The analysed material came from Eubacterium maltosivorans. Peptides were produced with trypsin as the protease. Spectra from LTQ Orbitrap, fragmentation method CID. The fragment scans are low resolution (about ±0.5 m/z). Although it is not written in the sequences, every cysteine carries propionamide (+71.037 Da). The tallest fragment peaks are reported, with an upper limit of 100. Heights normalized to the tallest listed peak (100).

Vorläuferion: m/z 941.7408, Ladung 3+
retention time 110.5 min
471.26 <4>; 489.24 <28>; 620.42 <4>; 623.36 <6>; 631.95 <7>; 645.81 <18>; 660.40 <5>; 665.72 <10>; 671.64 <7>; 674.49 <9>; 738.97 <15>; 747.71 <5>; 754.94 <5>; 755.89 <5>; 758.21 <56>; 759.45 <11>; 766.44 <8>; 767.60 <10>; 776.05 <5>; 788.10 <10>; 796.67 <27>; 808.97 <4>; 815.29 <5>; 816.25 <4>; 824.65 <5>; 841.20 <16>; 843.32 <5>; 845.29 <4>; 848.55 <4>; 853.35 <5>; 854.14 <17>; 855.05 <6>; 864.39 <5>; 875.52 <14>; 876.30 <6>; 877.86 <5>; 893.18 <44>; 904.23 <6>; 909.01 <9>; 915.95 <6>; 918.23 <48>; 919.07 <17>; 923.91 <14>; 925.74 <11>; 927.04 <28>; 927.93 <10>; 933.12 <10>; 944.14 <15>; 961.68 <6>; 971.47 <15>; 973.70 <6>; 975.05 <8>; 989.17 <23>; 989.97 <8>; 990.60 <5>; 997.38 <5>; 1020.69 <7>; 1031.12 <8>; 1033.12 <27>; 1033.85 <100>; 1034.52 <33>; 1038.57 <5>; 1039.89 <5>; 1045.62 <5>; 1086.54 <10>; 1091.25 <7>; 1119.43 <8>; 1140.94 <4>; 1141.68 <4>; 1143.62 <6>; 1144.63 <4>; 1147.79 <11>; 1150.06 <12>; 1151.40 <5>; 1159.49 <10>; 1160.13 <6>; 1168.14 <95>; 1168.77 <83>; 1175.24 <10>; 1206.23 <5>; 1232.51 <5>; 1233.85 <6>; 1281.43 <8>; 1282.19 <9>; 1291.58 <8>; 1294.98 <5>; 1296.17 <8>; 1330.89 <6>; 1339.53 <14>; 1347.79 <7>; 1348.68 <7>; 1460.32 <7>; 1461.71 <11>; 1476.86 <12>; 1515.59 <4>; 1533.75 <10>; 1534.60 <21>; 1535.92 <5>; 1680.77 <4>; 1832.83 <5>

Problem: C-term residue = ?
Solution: E = glutamate.

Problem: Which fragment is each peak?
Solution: 489.24 -> y4+, 758.21 -> y7+ +PGD, 971.47 -> y9+ +GR, 1232.51 -> y12+ +GGF, 1476.86 -> y14+ +PF, 738.97 -> y14++, 1533.75 -> y15+ +G, 767.60 -> y15++, 1680.77 -> y16+ +F, 841.20 -> y16++, 918.23 -> y18++ +PG, 975.05 -> y20++ +GG, 875.52 -> b8+, 1086.54 -> b11+ +GGP, 1143.62 -> b12+ +G, 645.81 -> b13++ +F, 1347.79 -> b14+ +G, 674.49 -> b14++, 796.67 -> b16++ +PF, 853.35 -> b18++ +GG, 927.04 -> b19++ +F, 1033.85 -> b21++ +GR, 1168.14 -> b24++ +PGD, 893.18 -> b27+++ +PED, 471.26 -> y4-H2O+, 909.01 -> y18-H2O++, 1144.63 -> b12+ isotope, 1348.68 -> b14+ isotope

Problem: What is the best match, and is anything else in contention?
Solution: SFGNHFGQGGPGFGPFGGFGRPGDPEDE - firm, 99%

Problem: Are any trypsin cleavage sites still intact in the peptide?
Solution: Zero.

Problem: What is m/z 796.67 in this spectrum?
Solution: m/z 796.67 is identified as b16++, representing the first 16 residues (SFGNHFGQGGPGFGPF), charge 2+.

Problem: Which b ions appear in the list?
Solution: b8, b11, b12, b13, b14, b16, b18, b19, b21, b24 and b27.